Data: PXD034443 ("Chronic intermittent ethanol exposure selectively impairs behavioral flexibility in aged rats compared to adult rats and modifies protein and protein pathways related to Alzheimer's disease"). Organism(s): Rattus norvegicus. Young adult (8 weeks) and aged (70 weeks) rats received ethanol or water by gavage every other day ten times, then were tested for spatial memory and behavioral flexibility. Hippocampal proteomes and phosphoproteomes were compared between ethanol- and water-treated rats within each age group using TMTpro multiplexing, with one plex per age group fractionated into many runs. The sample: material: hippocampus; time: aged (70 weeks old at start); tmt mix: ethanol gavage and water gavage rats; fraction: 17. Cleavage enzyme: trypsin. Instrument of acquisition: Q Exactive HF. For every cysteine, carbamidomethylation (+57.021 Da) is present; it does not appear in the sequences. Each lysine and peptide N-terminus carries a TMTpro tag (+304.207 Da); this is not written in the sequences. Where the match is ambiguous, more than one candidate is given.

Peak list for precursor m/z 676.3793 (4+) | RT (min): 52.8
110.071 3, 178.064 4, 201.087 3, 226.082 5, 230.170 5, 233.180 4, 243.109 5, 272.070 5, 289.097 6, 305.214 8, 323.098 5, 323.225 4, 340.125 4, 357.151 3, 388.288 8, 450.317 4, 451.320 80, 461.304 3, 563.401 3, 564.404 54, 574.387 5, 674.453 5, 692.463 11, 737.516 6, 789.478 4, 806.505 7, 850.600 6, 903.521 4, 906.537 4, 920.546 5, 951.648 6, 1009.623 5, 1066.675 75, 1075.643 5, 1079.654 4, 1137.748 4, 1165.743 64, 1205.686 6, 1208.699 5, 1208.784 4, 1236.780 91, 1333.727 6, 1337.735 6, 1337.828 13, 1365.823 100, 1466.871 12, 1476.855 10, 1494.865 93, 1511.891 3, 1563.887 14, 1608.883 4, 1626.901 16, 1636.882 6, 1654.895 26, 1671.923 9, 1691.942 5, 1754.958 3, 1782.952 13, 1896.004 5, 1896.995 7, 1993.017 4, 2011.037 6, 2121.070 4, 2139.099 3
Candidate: KLTDVAEECQNNQLK, near certain
PTMs: only the fixed ones | Elemental formula: C97[13C]21H199N25[15N]6O37S | Intensity explained: 84% | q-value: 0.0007 | Protein match: 1-phosphatidylinositol 4,5-bisphosphate phosphodiesterase beta-1 (Plcb1, P10687) | Protein's organism: Rattus norvegicus | Cleavage: one end was not made by the enzyme | Residues the ladder does not order: none
Marked peaks:
110.071 3 <?>, 178.064 4 <?>, 201.087 3 <int(AE)>, 226.082 5 <?>, 230.170 5 <?>, 233.180 4 <?>, 243.109 5 <int(QN)>, 272.070 5 <?>, 289.097 6 <int(CQ)>, 305.214 8 <tag ion>, 323.098 5 <?>, 323.225 4 <?>, 340.125 4 <?>, 357.151 3 <int(QNN)>, 388.288 8 <?>, 450.317 4 <?>, 451.320 80 <y1>, 461.304 3 <?>, 563.401 3 <?>, 564.404 54 <y2>, 574.387 5 <?>, 674.453 5 <y3-H2O>, 692.463 11 <y3>, 737.516 6 <b1>, 789.478 4 <y4-NH3>, 806.505 7 <y4>, 850.600 6 <b2>, 903.521 4 <y5-NH3>, 906.537 4 <?>, 920.546 5 <y5>, 951.648 6 <b3>, 1009.623 5 <?>, 1066.675 75 <b4>, 1075.643 5 <?>, 1079.654 4 <?>, 1137.748 4 <a5>, 1165.743 64 <b5>, 1205.686 6 <?>, 1208.699 5 <?>, 1208.784 4 <a6>, 1236.780 91 <b6>, 1333.727 6 <?>, 1337.735 6 <?>, 1337.828 13 <a7>, 1365.823 100 <b7>, 1466.871 12 <a8>, 1476.855 10 <b8-H2O>, 1494.865 93 <b8>, 1511.891 3 <?>, 1563.887 14 <?>, 1608.883 4 <?>, 1626.901 16 <a9>, 1636.882 6 <b9-H2O>, 1654.895 26 <b9>, 1671.923 9 <?>, 1691.942 5 <?>, 1754.958 3 <a10>, 1782.952 13 <b10>, 1896.004 5 <?>, 1896.995 7 <b11>, 1993.017 4 <b12-H2O>, 2011.037 6 <b12>, 2121.070 4 <b13-H2O>, 2139.099 3 <b13>